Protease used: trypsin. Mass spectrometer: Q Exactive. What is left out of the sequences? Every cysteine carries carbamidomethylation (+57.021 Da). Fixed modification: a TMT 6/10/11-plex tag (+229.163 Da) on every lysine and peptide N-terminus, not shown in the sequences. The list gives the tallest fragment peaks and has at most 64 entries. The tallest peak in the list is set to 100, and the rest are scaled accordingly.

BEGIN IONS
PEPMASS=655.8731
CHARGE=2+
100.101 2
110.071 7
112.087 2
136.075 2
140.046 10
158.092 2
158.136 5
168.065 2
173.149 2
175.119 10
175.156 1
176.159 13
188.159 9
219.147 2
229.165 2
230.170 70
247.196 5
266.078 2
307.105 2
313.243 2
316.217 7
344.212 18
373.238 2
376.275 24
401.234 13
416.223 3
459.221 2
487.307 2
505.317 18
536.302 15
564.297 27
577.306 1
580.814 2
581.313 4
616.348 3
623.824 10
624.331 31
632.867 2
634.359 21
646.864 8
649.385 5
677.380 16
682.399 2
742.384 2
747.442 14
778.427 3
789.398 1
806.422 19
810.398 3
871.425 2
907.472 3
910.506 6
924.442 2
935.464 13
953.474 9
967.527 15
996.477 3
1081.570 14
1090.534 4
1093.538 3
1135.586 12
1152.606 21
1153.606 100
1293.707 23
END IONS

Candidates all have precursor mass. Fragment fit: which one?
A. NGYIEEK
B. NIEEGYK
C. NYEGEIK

Chosen: A (NGYIEEK). Totals of matched b and y ions: 12 for A, 4 for B and 4 for C.

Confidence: 99%
Identified fragments:
| m/z | ion |
|---|---|
| 136.075 | Y immonium |
| 230.170 | whole tag |
| 316.217 | a1 |
| 344.212 | b1 |
| 373.238 | a2 |
| 376.275 | y1 |
| 401.234 | b2 |
| 487.307 | y2-H2O |
| 505.317 | y2 |
| 536.302 | a3 |
| 564.297 | b3 |
| 616.348 | y3-H2O |
| 634.359 | y3 |
| 646.864 | parent-H2O++ |
| 649.385 | a4 |
| 677.380 | b4 |
| 747.442 | y4 |
| 778.427 | a5 |
| 789.398 | b5-NH3 |
| 806.422 | b5 |
| 907.472 | a6 |
| 910.506 | y5 |
| 935.464 | b6 |
| 967.527 | y6 |